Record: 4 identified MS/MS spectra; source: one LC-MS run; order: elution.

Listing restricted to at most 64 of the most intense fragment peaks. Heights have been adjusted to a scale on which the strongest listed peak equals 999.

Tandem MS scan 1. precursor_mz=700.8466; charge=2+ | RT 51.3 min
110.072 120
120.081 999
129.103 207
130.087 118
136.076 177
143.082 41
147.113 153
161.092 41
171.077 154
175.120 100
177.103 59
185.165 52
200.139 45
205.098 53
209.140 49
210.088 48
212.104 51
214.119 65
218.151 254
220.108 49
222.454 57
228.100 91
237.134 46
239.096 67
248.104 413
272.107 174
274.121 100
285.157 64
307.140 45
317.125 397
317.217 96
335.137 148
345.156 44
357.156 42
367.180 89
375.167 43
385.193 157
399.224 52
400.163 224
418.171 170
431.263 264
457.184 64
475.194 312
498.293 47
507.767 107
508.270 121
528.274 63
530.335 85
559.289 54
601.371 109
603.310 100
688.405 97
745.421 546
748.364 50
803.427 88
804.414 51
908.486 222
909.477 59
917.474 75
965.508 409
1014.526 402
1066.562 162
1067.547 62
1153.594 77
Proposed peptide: (+43.01)-GFSTGYGSAVNVAK
Posterior probability: 99%
Peak labels: F immonium = 120.081, y8 = 745.421, b2 = 248.104, y10 = 965.508, b3-H2O = 317.125, b5-H2O = 475.194, y4 = 431.263, y2 = 218.151, y9 = 908.486, y1-H2O = 129.103, Y immonium = 136.076, b4-H2O = 418.171, y11 = 1066.562, y1 = 147.113, b3 = 335.137, y1-NH3 = 130.087, y6 = 601.371, y7 = 688.405, y3 = 317.217, y5 = 530.335, y12 = 1153.594, int VN = 214.119, int AVN = 285.157, a2 = 220.108, y2-H2O = 200.139, a3 = 307.140

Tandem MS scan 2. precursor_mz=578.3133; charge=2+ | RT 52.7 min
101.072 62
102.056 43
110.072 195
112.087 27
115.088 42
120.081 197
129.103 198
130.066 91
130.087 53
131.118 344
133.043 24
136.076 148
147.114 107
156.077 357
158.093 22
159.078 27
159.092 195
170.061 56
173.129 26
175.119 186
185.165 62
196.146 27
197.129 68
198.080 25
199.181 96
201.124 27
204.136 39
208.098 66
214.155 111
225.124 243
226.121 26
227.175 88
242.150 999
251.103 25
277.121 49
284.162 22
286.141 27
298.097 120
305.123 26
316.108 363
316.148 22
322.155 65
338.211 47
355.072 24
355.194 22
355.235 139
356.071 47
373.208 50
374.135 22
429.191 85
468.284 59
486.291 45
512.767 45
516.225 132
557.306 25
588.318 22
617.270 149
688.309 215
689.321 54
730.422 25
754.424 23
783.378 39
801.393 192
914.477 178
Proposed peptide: IQIIATSLC(+57.02)H
Posterior probability: 99%
Peak labels: b2 = 242.150, y2 = 316.108, y1 = 156.077, b2-NH3 = 225.124, y6 = 688.309, H immonium = 110.072, y7 = 801.393, y8 = 914.477, y5 = 617.270, b3 = 355.235, y4 = 516.225, y2-H2O = 298.097, a2 = 214.155, int II-CO = 199.181, int II = 227.175, y3 = 429.191, Q immonium = 101.072, int IATS = 373.208, b3-NH3 = 338.211, y9-H2O++ = 512.767, y7-H2O = 783.378, int SL = 201.124, int SL-CO = 173.129, C(cam) immonium = 133.043

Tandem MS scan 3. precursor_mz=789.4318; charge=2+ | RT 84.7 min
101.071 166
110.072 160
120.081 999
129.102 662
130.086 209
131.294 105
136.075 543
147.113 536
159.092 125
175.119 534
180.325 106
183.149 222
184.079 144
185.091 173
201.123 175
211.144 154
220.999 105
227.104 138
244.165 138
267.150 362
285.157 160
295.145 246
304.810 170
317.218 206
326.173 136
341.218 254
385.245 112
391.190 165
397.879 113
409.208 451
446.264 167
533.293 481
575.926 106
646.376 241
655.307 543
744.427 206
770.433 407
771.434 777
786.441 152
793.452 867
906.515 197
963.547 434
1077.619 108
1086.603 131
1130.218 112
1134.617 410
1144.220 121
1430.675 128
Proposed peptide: QLTTGNGLFLSEGLK
Posterior probability: 99%
Peak labels: F immonium = 120.081, y7 = 793.452, y1-H2O = 129.102, b7-NH3 = 655.307, y1 = 147.113, y5 = 533.293, y9 = 963.547, y11 = 1134.617, y6 = 646.376, y1-NH3 = 130.086, y3 = 317.218, int LS = 201.123, y4 = 446.264, a1 = 101.071, int NGL = 285.157, b3-NH3 = 326.173

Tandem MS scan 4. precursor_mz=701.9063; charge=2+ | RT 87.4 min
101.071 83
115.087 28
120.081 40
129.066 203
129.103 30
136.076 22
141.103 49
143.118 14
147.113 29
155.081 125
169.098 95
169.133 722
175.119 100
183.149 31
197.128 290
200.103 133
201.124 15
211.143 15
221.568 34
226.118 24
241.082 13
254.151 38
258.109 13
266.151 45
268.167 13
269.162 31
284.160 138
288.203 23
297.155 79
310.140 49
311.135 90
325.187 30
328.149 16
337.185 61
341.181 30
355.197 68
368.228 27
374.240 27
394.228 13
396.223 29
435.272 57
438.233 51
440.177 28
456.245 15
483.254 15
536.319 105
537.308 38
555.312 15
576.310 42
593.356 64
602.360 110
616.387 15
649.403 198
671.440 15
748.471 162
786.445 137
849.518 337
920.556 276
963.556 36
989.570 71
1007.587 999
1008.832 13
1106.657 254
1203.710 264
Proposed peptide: GAAPVSATVLTFLR
Posterior probability: 99%
Peak labels: y9 = 1007.587, int PV-CO = 169.133, y7 = 849.518, int PV = 197.128, y8 = 920.556, y11 = 1203.710, y10 = 1106.657, b2 = 129.066, y5 = 649.403, y6 = 748.471, int PVS = 284.160, b3 = 200.103, y11++ = 602.360, y4 = 536.319, y1 = 175.119, int AP = 169.098, a2 = 101.071, b4 = 297.155, y9-H2O = 989.570, int APVS = 355.197, y11-H2O++ = 593.356, y3 = 435.272, int AP-CO = 141.103, int PVS-H2O = 266.151, F immonium = 120.081, a4 = 269.162, b5 = 396.223, a5 = 368.228, y2 = 288.203, int PVSAT = 456.245, b6 = 483.254, int PVSATV = 555.312, int TV = 201.124, int APV = 268.167

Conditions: Organism(s): Homo sapiens. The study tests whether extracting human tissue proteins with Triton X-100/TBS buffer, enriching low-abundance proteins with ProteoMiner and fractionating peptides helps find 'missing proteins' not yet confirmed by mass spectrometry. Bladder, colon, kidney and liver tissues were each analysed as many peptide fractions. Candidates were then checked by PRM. Sample conditions: material: liver tissue; method: LC-MS/MS, Q Exactive HF. The spectra were recorded with HCD fragmentation.